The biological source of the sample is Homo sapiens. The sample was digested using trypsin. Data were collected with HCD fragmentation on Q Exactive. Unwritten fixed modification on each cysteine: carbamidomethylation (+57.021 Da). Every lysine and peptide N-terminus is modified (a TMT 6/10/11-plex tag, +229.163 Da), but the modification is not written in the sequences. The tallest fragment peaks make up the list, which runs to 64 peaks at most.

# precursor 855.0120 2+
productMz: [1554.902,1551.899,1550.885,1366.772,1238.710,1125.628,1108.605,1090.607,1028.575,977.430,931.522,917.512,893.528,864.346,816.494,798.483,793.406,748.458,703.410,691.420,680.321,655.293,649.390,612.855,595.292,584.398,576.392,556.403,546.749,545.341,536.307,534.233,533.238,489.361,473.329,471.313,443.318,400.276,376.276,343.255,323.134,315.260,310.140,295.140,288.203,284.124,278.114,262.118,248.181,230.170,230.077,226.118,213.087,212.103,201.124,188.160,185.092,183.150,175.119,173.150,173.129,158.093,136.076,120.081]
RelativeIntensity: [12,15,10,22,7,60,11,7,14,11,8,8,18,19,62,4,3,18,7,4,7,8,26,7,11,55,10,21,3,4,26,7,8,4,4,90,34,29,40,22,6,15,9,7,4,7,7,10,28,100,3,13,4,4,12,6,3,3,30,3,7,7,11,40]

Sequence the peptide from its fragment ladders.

With a charge of 2+, the precursor at m/z 855.0120 amounts to 1708.009 Da as a neutral molecule.

y ladder, read from the C-terminal end, beginning with water plus a proton (19.018):
y1 175.119: +156.101 = R
y2 288.203: +113.084 = L/I
y 545.341: +257.138 = possibly R + T
y 703.410: +158.069 = possibly A + S, or G + T
y 816.494: +113.084 = L/I
y 931.522: +115.028 = D
y 1028.575: +97.053 = P
y 1125.628: +97.053 = P
y 1238.710: +113.082 = L/I
y 1366.772: +128.062 = possibly Q, or A + G
Gap from the last y ion to MH+: 342.24 = L/I with the terminal +229.16

We read the b series from the N-terminus, starting from a proton (1.007):
b1 343.255: +342.248 = L/I with the terminal +229.16
b2 400.276: +57.021 = G
b3 471.313: +71.037 = A
b4 584.398: +113.085 = L/I
b 893.528: +309.130 = a gap (residues unknown)

Reading, N- to C-terminus: LGALPPDL[158.069 Da][257.138 Da]LR (unresolved stretches are given as masses). L = Leu or Ile.

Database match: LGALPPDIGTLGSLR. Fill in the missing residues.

158.069 Da is GT, whose residues add up to 158.069.
257.138 Da is LGS, whose residues add up to 257.138.
Calculated mass 1708.009 Da; observed 1708.009 Da.

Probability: 99%
Annotation:
y1: 175.119
y2: 288.203
y5: 545.341
y7: 703.410
y8: 816.494
y9: 931.522
y10: 1028.575
y11: 1125.628
y12: 1238.710
y14: 1366.772
b1: 343.255
b2: 400.276
b3: 471.313
b4: 584.398
b7: 893.528
y1-NH3: 158.093
y8-H2O: 798.483
y11-NH3: 1108.605
a1: 315.260
a3: 443.318
a4: 556.403
internal-SL-CO: 173.129
internal-PD-CO: 185.092
internal-SL: 201.124
internal-PD: 213.087
internal-PPD: 310.140
tag ion: 230.170